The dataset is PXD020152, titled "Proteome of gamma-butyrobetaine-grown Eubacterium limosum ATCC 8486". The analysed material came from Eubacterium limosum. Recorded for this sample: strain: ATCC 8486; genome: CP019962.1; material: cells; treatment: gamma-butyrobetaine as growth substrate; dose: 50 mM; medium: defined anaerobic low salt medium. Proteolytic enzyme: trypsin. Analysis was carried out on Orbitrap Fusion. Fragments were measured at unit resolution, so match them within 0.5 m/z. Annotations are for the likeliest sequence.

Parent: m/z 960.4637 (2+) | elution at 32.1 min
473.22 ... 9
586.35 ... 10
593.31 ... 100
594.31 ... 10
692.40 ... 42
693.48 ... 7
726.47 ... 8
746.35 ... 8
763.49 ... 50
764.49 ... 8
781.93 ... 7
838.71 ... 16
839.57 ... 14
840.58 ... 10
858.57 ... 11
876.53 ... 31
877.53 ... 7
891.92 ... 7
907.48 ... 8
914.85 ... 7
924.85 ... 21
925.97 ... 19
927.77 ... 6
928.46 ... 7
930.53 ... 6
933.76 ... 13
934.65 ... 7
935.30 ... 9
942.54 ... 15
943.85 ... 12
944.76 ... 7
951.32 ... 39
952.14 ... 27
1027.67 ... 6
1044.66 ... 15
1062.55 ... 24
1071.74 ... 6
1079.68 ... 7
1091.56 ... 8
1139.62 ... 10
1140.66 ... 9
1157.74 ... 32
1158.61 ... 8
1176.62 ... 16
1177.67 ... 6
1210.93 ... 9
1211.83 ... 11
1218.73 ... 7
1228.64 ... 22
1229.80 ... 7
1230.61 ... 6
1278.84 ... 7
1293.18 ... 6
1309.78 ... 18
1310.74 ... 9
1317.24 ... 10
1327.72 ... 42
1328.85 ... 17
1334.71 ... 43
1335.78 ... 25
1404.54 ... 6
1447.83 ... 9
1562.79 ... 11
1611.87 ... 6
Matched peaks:
593.31 → y5
692.40 → y6
763.49 → y7
876.53 → y8
1062.55 → y10
1176.62 → y11
1334.71 → y13
1447.83 → y14
1562.79 → y15
781.93 → y15 2+
838.71 → y16 2+
473.22 → b4
586.35 → b5
858.57 → b8
1044.66 → b10
1157.74 → b11
1228.64 → b12
1327.72 → b13
746.35 → y7-NH3
726.47 → b7-H2O
1027.67 → b10-NH3
1139.62 → b11-H2O
1309.78 → b13-H2O
951.32 → p-H2O 2+
594.31 → y5 iso1
693.48 → y6 iso1
764.49 → y7 iso1
877.53 → y8 iso1
1177.67 → y11 iso1
1229.80 → b12 iso1
1328.85 → b13 iso1
1335.78 → y13 iso1
Leading candidate: LMIDLGTNGEIAVGNC(cam)DK - 0.99
Theoretical neutral mass: 1918.9128 Da; Mass error: -0.0 ppm; Share of listed intensity explained: 68%; Bonds covered: 10 of 17; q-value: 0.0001; Measured neutral mass: 1918.913 Da; Order taken from the database: L1-M2, G6-T7, G9-E10, G14-K18